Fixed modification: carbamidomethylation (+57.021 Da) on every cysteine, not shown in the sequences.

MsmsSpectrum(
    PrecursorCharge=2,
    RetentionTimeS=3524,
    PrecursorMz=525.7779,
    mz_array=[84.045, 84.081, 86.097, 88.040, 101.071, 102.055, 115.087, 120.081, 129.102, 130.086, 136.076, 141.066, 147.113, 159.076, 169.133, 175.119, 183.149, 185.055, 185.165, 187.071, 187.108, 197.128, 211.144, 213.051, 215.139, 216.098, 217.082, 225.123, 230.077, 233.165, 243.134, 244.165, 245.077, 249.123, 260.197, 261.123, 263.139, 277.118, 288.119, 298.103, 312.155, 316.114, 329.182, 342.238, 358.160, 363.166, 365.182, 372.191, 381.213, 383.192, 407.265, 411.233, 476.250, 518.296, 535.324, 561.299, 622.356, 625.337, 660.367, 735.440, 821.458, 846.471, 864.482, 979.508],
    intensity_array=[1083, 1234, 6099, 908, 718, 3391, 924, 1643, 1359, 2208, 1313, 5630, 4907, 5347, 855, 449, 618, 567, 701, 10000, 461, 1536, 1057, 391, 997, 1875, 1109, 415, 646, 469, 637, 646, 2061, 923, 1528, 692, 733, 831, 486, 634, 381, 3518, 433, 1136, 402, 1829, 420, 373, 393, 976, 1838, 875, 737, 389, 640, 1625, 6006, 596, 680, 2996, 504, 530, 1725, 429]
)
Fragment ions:
147.113 → y1+
260.197 → y2+
407.265 → y3+
535.324 → y4+
622.356 → y5+
735.440 → y6+
864.482 → y7+
979.508 → y8+
187.071 → b2+
316.114 → b3+
129.102 → y1-H2O+
130.086 → y1-NH3+
518.296 → y4-NH3+
846.471 → y7-H2O+
298.103 → b3-H2O+
159.076 → a2+
288.119 → a3+
215.139 → internal EL-CO
216.098 → internal SQ
217.082 → internal DE-CO
225.123 → internal EL-H2O
243.134 → internal EL
245.077 → internal DE
329.182 → internal LSQ
358.160 → internal DEL
363.166 → internal SQF
476.250 → internal LSQF
84.045 → imm(E-H2O)
84.081 → imm(K-NH3)
86.097 → imm(L/I)
88.040 → imm(D)
101.071 → imm(Q)
102.055 → imm(E)
120.081 → imm(F)
Top hit: ADELSQFIK [0.99]
Modifications: none
Theoretical neutral mass: 1049.5393 Da
Error: +1.8 ppm
Explained intensity: 72%
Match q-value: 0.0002
Protein match: RRM domain-containing protein (PLOB_00019558, A0ABN8NKH5)
Residues: 126-134
Protein's organism: Porites lobata
Neutral mass: 1049.541 Da
Order taken from the database: none

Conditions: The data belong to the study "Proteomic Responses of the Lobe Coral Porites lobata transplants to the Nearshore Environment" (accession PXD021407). Source species: Porites lobata. Sample details: material: coral fragment; extract: host S9 post-mitochondrial protein fraction, tryptic digest. Enzymatic digestion was performed using trypsin. Acquisition details: instrument Q Exactive, fragmentation HCD.